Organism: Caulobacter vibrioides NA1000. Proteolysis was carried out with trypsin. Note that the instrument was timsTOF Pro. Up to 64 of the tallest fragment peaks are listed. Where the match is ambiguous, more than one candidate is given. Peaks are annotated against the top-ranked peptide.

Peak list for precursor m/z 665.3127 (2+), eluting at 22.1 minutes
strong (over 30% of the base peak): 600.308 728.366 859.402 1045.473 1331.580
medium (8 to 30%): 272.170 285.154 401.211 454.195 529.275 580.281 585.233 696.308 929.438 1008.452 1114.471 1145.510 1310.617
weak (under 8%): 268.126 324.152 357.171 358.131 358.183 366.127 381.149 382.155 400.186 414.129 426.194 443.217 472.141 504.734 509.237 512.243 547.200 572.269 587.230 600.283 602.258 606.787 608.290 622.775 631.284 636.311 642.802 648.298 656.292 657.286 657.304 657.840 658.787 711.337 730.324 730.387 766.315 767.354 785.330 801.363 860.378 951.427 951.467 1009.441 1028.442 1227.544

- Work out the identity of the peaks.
  y2 +PR 272.17
y3 +E 401.21
y4 +Q 529.28
y5 +A 600.31
y6 +Q 728.37
y7 +M 859.40
y9 +DA 1045.47
y11++ +GI 608.29
b3 +NGI 285.15
b4 +D 400.19
b6 +AM 602.26
b7 +Q 730.32
b8 +A 801.36
y4-NH3 512.24
y6-NH3 711.34
y9-NH3 1028.44
b3-NH3 268.13
b5-NH3 454.20
b6-NH3 585.23
int AQEP 426.19

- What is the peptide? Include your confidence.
  NGIDAMQAQEPR - very high